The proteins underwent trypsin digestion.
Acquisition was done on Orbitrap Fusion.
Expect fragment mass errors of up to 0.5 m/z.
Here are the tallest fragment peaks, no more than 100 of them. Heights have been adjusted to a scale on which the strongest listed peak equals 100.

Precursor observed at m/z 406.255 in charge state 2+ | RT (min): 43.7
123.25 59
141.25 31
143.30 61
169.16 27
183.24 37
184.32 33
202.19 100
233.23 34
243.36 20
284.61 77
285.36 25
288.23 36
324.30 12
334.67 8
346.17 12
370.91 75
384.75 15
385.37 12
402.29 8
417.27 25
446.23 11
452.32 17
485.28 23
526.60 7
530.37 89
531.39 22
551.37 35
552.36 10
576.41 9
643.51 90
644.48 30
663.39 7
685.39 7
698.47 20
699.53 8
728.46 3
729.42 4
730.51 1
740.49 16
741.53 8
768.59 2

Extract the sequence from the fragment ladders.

The precursor m/z of 406.255 at charge 2+ translates to a neutral mass of 810.495 Da.

Stepping through the y ions from the C-terminus, beginning from water plus a proton (19.018):
y2 288.23: +269.21 = a gap consistent with L/I + R
y3 417.27: +129.04 = E
y4 530.37: +113.10 = L/I
y5 643.51: +113.14 = L/I
y6 740.49: +96.98 = P
From: last y ion; to: whole peptide (MH+); difference: 71.01 = A

Sequence with mass gaps: APLLE<gap 269.21>. Any L could be I.

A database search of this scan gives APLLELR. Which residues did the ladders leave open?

The gap of 269.21 is LR, calculated 269.185.
The whole peptide comes to 810.496 Da, against 810.495 measured.

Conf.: 0.99
Peak identities:
a2+: 141.25
b2+: 169.16
y2+: 288.23
y6++: 370.91
y3+: 417.27
y4+: 530.37
y4+ 13C: 531.39
y5+: 643.51
y5+ 13C: 644.48
y6+: 740.49
y6+ 13C: 741.53